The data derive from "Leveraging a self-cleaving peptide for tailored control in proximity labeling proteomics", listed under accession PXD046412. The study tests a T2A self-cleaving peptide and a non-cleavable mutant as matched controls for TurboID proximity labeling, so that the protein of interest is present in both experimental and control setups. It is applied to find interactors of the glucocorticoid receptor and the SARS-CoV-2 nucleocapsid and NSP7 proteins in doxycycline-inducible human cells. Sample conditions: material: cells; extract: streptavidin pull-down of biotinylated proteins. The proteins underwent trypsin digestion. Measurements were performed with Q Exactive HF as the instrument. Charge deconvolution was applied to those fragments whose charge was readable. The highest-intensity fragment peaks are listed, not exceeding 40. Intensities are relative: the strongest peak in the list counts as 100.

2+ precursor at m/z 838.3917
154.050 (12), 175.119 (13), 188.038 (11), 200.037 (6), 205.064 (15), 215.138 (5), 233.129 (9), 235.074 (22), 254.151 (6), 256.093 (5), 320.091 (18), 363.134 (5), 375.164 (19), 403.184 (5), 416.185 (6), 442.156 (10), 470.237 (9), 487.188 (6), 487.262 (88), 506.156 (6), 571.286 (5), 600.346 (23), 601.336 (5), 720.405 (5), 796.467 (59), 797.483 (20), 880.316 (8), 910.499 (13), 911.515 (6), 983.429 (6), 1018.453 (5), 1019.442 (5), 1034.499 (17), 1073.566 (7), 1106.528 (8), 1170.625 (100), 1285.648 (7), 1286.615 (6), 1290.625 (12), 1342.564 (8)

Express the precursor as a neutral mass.
With 1.00728 as the proton mass, (m/z − 1.00728) × 2 = 1674.769 Da.

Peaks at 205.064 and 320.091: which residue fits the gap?
Observed difference: 115.027. Matching residue: aspartate (D). Residue mass: 115.027.

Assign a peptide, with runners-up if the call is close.
GM[Oxidation]DADPYNPVLPTNR
Match probability: 99%
Competing matches: n/a

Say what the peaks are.
175.119 is y_1; 205.064 is b_2; 256.093 is b_3-64; 320.091 is b_3; 375.164 is internal PYN; 442.156 is b_5-64; 470.237 is y_4-17; 487.262 is y_4; 506.156 is b_5; 571.286 is internal PYNPV; 600.346 is y_5; 796.467 is y_7; 880.316 is b_8; 1073.566 is y_9; 1170.625 is y_10; 1285.648 is y_11

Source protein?
RNA polymerase II-associated protein 3 (RPAP3, Q9H6T3), residues 159 to 173.

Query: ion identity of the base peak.
m/z 1170.625 is labelled y_10, which refers to the last 10 residues (PYNPVLPTNR), charge 1+.

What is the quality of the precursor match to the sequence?
The error is +1.0 ppm relative to the theoretical m/z of 838.3909.

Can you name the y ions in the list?
y1, y4, y5, y7, y9, y10 and y11.